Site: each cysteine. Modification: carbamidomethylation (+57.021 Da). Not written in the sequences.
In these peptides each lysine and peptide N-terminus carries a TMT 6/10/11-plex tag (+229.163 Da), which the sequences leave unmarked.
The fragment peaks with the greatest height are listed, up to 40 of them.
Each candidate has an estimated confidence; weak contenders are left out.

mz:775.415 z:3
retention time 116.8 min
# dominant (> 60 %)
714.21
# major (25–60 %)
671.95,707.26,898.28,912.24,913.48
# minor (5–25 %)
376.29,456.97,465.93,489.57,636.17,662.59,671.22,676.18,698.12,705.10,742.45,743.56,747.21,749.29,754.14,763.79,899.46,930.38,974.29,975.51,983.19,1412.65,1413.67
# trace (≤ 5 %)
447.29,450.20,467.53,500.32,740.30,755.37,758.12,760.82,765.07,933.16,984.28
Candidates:
1. SVATGPMTPQAAAPPAFPEVR (90%)
Modifications: only the fixed ones
Molecular formula: C101[13C]4H167N26[15N]O30S
Monoisotopic mass: 2323.2197 Da
Bonds covered: 6 of 20
Protein match: G protein-regulated inducer of neurite outgrowth 1 (GPRIN1, Q7Z2K8)
Order not shown by the fragments: S1-P6, M7-T8, P9-A11, P14-F17, P18-R21
Peak labels: 456.97 y8++, 500.32 y4, 636.17 b11++, 671.22 b12++, 676.18 y13++, 698.12 b13-H2O++ or b13-NH3++, 707.26 b13++, 714.21 a6, 742.45 b6, 912.24 y8, 974.29 b8, 983.19 y9, 984.28 y9 isotope, 1412.65 b13, 1413.67 b13 isotope

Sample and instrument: The sample was prepared from Homo sapiens. Experimental condition: run type: fraction series; material: hiPSC-derived pancreatic endocrine cells and adult pancreatic islets (mixed in TMT pool); extract: basic pH reversed-phase peptide fraction. The protease here was trypsin. The peptide ions were fragmented by CID; the mass spectrometer was Orbitrap Fusion. Expect fragment mass errors of up to 0.5 m/z.